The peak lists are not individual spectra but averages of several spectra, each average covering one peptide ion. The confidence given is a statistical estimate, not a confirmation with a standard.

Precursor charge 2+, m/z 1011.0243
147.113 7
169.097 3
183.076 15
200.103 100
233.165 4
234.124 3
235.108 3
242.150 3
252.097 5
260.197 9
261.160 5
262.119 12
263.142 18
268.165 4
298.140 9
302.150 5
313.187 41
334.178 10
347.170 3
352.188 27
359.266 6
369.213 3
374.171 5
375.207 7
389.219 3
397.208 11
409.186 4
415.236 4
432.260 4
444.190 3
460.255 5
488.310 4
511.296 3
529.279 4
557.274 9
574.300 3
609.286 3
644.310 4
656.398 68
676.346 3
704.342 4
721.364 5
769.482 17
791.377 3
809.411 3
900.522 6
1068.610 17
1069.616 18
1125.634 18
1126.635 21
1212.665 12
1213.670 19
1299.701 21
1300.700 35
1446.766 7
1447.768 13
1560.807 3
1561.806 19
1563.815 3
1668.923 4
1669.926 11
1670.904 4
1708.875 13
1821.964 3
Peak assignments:
- y1, 147.113
- int. PA, 169.097
- b2-NH3, 183.076
- b2, 200.103
- int. IF-CO, 233.165
- int. FN-CO, 234.124
- int. QI, 242.150
- y2, 260.197
- int. IF, 261.160
- int. FN, 262.119
- int. PAE, 298.140
- b3, 313.187
- y3, 359.266
- int. IFN, 375.207
- int. QIF, 389.219
- int. PAEV, 397.208
- a4, 432.260
- b4, 460.255
- y4, 488.310
- b5-NH3, 557.274
- b5, 574.300
- y6, 656.398
- b6-H2O, 704.342
- y7, 769.482
- b7-H2O, 791.377
- y8, 900.522
- y10, 1068.610
- y10 M+1, 1069.616
- y11, 1125.634
- y11 M+1, 1126.635
- y12, 1212.665
- y13, 1299.701
- y15, 1561.806
- y16, 1708.875
- y17, 1821.964
Proposed sequence: AQIFNF[+0.9840]SSGPAMLPAEVLK [firm]
Mods: deamidation on F6; Calculated mass: 2020.0339 Da; Explained intensity: 69%; Bond coverage: 15 of 18; Taxon: Escherichia coli; Residues the ladder does not order: A1-Q2, P10-A11, P14-A15

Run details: The sample was taken from Escherichia coli. The data were collected using HCD fragmentation.